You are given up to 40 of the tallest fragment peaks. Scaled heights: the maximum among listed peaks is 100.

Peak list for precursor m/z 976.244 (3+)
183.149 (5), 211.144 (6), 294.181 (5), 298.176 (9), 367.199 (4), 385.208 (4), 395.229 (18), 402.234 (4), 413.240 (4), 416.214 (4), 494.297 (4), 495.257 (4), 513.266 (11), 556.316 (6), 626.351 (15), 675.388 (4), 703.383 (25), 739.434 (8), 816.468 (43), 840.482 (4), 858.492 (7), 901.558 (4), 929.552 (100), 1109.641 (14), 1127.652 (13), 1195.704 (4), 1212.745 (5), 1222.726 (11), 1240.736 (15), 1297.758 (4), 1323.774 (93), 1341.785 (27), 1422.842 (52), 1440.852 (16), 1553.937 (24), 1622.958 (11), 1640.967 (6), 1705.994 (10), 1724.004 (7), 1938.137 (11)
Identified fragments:
858.492: y8
556.316: b2 +(tmtpro)-HN
703.383: b3 +F
816.468: b4 +I
929.552: b5 +L
1127.652: b7 +PT
1240.736: b8 +L
1341.785: b9 +T
1440.852: b10 +V
1553.937: b11 +L
1640.967: b12 +S
840.482: y8-H2O
1109.641: b7-H2O
1222.726: b8-H2O
1323.774: b9-H2O
1422.842: b10-H2O
1622.958: b12-H2O
1724.004: b13-H2O
1938.137: b15-H2O
675.388: a3
901.558: a5
1212.745: a8
183.149: internal-LP-CO
211.144: internal-LP
298.176: internal-PLS
385.208: internal-PLSS
413.240: internal-PTLT
416.214: internal-LSSQ
513.266: internal-PLSSQ
626.351: internal-PLSSQL
Top hit: (tmtpro)-HNFILPTLTVLSTLTLPLSSQLIT
Reliability: 0.90
PTMs: a TMTpro tag on the N-terminus; Elemental formula: C130[13C]7H229N29[15N]2O38; Intensity explained: 90%; Cleavages seen: 11 of 23; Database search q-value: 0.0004; Neutral mass: 2925.710 Da; Stretches of unproven order: H1-N2, P6-T7, T13-L16, P17-T24

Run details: The sample comes from Rattus norvegicus. Recorded for this sample: material: hippocampus; time: young adult (8 weeks old at start); tmt mix: ethanol gavage and water gavage rats; fraction: 19. enzyme=trypsin. The instrument used was Q Exactive HF.